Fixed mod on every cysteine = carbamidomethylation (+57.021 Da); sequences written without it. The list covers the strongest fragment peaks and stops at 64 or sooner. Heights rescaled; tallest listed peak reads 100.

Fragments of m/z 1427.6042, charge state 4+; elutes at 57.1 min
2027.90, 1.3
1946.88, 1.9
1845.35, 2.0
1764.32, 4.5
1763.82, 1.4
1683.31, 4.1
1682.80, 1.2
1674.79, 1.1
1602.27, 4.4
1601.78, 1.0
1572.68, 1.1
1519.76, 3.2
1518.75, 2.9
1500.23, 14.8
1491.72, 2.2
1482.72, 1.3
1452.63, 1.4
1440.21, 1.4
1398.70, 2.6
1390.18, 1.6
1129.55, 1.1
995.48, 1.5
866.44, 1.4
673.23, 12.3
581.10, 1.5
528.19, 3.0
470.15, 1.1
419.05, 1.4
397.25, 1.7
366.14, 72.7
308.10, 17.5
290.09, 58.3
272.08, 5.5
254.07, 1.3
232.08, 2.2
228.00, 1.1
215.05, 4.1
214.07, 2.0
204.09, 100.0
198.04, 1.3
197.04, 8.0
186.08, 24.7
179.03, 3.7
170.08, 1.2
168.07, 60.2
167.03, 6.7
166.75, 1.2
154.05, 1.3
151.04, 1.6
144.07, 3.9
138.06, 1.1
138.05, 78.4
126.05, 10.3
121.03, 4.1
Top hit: unknown
Precursor neutral mass: 5706.388 Da

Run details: The biological source of the sample is Mus musculus. Conditions of this sample: material: blood plasma. The digest was prepared with trypsin. Fragment ions were generated by HCD.